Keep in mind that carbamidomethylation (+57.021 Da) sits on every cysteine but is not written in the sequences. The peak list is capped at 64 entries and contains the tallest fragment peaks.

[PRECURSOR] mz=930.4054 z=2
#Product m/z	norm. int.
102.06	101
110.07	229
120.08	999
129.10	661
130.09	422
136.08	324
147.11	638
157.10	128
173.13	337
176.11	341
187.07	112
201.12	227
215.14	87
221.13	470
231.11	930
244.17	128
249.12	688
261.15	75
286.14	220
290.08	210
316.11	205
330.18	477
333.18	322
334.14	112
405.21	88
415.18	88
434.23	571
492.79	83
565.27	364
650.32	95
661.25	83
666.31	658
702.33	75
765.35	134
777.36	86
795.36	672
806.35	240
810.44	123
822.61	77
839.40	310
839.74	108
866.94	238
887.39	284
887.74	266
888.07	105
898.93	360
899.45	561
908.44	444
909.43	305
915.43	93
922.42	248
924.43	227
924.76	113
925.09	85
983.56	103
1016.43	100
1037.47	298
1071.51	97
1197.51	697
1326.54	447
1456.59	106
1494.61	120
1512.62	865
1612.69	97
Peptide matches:
* FTVGEECELETMTGEK 0.99
Elemental formula: C77H122N18O31S2 | Precursor error: -0.1 ppm | Share of listed intensity explained: 69% | Bond coverage: 13 of 15 | Observed mass: 1858.796 Da | Order not fixed by the main ion series: F1-T2, G14-E15
Annotated peaks: imm E at 102.06; imm F at 120.08; y1-H2O at 129.10; y1-NH3 at 130.09; y1 at 147.11; VG internal at 157.10; TV-CO internal at 173.13; GE internal at 187.07; TV internal at 201.12; a2 at 221.13; b2-H2O at 231.11; b2 at 249.12; VGE internal at 286.14; EC internal at 290.08; GEE internal at 316.11; b3-H2O at 330.18; y3 at 333.18; TMT internal at 334.14; b4 at 405.21; VGEE internal at 415.18; y4 at 434.23; y5 at 565.27; y6 at 666.31; y7-H2O at 777.36; y7 at 795.36; y14^2+ at 806.35; y8 at 908.44; y9 at 1037.47; y10 at 1197.51; y11 at 1326.54; y13-H2O at 1494.61; y13 at 1512.62

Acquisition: Organism: Homo sapiens. Recorded for this sample: method: Q Exactive, LC-MS/MS. The fragments were produced by HCD.